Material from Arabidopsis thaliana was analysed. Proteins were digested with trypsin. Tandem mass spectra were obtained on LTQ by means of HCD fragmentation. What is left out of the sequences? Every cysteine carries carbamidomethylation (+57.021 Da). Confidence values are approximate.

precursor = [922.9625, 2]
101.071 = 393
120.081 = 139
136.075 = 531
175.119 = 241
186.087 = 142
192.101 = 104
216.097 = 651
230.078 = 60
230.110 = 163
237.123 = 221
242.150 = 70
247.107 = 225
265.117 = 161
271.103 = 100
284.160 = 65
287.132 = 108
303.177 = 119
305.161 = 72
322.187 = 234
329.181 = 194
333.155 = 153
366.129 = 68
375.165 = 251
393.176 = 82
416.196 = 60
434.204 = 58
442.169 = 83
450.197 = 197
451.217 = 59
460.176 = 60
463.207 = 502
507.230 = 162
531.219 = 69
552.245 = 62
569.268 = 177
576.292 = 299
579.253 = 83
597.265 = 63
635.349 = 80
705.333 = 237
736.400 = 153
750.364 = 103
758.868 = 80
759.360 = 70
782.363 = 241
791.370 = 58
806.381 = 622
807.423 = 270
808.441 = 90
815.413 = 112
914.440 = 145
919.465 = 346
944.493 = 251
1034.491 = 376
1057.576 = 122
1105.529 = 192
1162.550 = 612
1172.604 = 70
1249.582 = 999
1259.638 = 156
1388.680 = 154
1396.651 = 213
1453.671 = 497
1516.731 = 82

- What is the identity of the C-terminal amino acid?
  Arginine, i.e. R.

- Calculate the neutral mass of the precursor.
  1843.910 Da, from (m/z − 1.00728) × 2.

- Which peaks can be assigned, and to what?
  216.097 -> b2, 101.071 -> imm. Q, 944.493 -> y8, 175.119 -> y1, 322.187 -> y2, 329.181 -> b3, 1259.638 -> y11, 1388.680 -> y12, 736.400 -> y6, 914.440 -> precursor-NH3 2+, 120.081 -> imm. F, 1057.576 -> y9, 815.413 -> y14 2+, 750.364 -> y13-NH3 2+, 1516.731 -> y13, 758.868 -> y13 2+, 635.349 -> y5, 305.161 -> y2-NH3, 1172.604 -> y10, 434.204 -> y3-NH3

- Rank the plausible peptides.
  TNIQESDLHATALEFR
Estimated confidence: very strong, 99%
Lower-ranked matches: none close
Probable second peptide in the scan: YTQGFSGADITEICQR, 2+, precursor 923.42. Ions: 265.117 -> b2, 303.177 -> y2, 393.176 -> b3, 450.197 -> b4, 463.207 -> y3, 576.292 -> y4, 597.265 -> b5, 705.333 -> y5, 806.381 -> y6, 919.465 -> y7, 1034.491 -> y8, 1105.529 -> y9, 1162.550 -> y10, 1249.582 -> y11, 1396.651 -> y12, 1453.671 -> y13